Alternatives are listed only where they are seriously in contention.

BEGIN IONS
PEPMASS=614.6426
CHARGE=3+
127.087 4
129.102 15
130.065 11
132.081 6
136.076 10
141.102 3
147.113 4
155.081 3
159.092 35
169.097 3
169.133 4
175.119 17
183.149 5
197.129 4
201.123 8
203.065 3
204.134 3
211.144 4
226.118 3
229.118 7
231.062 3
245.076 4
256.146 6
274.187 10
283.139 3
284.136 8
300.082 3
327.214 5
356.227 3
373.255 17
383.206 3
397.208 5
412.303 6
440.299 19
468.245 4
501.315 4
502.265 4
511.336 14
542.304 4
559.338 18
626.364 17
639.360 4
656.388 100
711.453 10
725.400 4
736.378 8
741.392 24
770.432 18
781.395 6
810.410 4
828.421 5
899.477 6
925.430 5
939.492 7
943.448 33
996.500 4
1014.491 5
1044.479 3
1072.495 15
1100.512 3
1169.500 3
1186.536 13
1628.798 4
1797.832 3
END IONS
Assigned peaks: 175.119 (y1); 274.187 (y2); 373.255 (y3); 559.338 (y4); 656.388 (y5); 770.432 (y6); 899.477 (y7); 1628.798 (y14); 327.214 (b3); 440.299 (b4); 511.336 (b5); 626.364 (b6); 741.392 (b7); 828.421 (b8); 943.448 (b9); 1072.495 (b10); 1186.536 (b11); 356.227 (y3-NH3); 542.304 (y4-NH3); 639.360 (y5-NH3); 996.500 (y8-H2O); 810.410 (b8-H2O); 925.430 (b9-H2O); 1169.500 (b11-NH3); 412.303 (a4); 203.065 (internal DS); 231.062 (internal DD); 245.076 (internal DE); 383.206 (internal PWV); 159.092 (imm. W)
First choice: RGIIADDSDENPWVVR 0.99
Elemental formula: C79H124N24O27; Cleavages seen: 14 of 15; Residues whose order the peaks leave open: R1-G2

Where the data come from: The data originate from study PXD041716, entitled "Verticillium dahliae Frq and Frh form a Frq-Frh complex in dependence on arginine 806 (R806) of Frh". The sample originates from Verticillium dahliae JR2. Experimental condition: strain: JR2; material: mycelium; medium: simulated xylem medium; time: 2 days; extract: GFP pull-down eluate. The peptides come from proteins digested with trypsin. Spectra from Q Exactive HF. Fragment peaks have been charge-reduced to 1+ wherever their charge could be determined.